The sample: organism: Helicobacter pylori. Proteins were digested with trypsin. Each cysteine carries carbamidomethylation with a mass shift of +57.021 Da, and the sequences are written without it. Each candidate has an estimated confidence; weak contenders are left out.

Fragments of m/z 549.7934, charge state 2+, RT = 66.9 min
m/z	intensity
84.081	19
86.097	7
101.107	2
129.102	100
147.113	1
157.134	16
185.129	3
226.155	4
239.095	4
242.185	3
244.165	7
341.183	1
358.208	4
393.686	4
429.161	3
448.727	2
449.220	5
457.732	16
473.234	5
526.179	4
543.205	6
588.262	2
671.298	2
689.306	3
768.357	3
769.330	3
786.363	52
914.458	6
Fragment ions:
y1 +K	147.113
y2 +P	244.165
y3 +N	358.208
y4 +D	473.234
y5 +D	588.262
y6 +T	689.306
y7 +P	786.363
y7^2	393.686
y8 +K	914.458
y8^2	457.732
b2 +AI	185.129
y1-H2O	129.102
y2-H2O	226.155
y3-NH3	341.183
y6-H2O	671.298
y7-H2O	768.357
y7-NH3	769.330
y8-H2O^2	448.727
y8-NH3^2	449.220
a2	157.134
int IK	242.185
int PTDD	429.161
int PTDDN	543.205
immonium K-NH3	84.081
immonium L/I	86.097
immonium K	101.107
Best hit: AIKPTDDNPK
ID confidence: very strong
Mass error: +0.5 ppm; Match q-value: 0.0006; Species: Helicobacter pylori; Residues whose order the peaks leave open: A1-I2